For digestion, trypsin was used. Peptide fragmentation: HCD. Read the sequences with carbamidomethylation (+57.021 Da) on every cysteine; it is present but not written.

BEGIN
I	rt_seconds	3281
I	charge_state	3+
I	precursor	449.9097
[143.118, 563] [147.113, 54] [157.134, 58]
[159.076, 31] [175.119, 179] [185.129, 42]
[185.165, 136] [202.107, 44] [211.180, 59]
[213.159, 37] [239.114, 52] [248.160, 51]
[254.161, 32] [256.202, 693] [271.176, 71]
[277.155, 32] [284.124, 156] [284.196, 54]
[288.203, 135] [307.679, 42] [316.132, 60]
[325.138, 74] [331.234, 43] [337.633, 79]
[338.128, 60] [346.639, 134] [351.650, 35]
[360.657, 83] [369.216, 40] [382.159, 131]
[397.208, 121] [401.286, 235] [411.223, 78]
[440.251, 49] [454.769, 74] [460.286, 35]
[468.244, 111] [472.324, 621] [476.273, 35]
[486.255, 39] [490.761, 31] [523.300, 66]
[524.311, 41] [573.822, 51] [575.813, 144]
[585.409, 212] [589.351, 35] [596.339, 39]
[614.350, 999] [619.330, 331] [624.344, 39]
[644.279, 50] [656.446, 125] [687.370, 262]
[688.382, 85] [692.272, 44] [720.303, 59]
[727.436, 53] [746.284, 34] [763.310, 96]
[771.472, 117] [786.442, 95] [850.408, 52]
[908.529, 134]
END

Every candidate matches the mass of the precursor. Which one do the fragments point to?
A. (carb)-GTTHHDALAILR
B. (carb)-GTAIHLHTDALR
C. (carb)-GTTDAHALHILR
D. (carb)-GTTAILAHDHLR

(carb)-GTTHHDALAILR, option A.

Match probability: 99%
Peak assignments: {"175.119": "y1", "271.176": "y2-NH3", "288.203": "y2", "337.633": "b6-H2O++", "346.639": "b6++", "382.159": "b7++", "401.286": "y3", "454.769": "y8++", "472.324": "y4", "523.300": "y9++", "573.822": "y10++", "585.409": "y5", "624.344": "y11++", "656.446": "y6", "692.272": "b6", "763.310": "b7", "771.472": "y7", "908.529": "y8"}